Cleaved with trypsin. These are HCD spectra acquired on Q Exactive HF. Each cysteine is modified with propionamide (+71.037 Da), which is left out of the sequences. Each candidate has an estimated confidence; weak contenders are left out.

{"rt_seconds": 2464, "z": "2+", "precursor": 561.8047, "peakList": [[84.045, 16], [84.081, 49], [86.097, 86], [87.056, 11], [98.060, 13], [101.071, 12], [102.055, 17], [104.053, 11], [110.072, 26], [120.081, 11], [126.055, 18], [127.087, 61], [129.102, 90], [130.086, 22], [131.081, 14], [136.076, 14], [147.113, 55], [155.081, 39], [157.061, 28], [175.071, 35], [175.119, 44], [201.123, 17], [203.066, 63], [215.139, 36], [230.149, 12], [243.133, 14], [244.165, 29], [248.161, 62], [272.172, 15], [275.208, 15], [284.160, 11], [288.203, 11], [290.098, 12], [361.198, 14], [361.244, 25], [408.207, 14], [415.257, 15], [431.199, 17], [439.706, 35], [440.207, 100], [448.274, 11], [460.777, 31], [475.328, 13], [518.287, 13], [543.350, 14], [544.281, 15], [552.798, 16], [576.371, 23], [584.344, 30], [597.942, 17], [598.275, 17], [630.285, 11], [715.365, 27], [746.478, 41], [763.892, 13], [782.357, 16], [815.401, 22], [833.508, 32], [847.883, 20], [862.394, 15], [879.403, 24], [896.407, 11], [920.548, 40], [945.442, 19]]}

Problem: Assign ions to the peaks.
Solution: 129.10 = y1-H2O; 86.10 = immonium L/I; 203.07 = b2; 147.11 = y1; 84.08 = immonium K-NH3; 746.48 = y7; 920.55 = y9; 175.07 = a2; 833.51 = y8; 460.78 = y9++; 576.37 = y5; 130.09 = y1-NH3; 552.80 = precursor-H2O++; 275.21 = y2; 415.26 = int(LTSL); 475.33 = y4; 518.29 = y10++; 290.10 = b3

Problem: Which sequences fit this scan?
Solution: SDSSGLTSLKK
Confidence: 0.99